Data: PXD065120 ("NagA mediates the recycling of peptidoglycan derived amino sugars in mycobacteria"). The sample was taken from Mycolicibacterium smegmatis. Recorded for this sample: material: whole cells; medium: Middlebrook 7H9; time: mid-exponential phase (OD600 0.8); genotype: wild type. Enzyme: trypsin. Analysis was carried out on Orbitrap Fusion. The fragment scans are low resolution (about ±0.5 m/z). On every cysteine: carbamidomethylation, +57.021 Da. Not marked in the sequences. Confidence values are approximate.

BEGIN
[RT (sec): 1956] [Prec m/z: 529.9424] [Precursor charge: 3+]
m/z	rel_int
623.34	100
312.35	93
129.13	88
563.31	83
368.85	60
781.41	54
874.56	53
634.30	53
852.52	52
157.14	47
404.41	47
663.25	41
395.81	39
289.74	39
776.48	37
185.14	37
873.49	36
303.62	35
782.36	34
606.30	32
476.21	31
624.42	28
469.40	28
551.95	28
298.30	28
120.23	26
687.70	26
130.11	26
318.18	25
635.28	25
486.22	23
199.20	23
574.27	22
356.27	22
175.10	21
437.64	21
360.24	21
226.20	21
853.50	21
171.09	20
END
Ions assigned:
F immonium 120.23
y1-H2O 129.13
b5++ 312.35
y3 318.18
b6++ 368.85
b7++ 404.41
y5 476.21
b4 486.22
y11++ 551.95
y6 563.31
b5-NH3 606.30
b5 623.34
b5 M+1 624.42
y7 634.30
y7 M+1 635.28
y8 781.41
y8 M+1 782.36
y9 852.52
y9 M+1 853.50
Proposed peptide: KEDLHLAFASGTGNK, 0.99
PTMs: none | Elemental formula: C69H110N20O23 | Calculated mass: 1586.8053 Da | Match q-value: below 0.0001 | Protein match: Phosphoribosylformylglycinamidine synthase subunit PurL (purL, I7GEW9) | Species: Mycolicibacterium smegmatis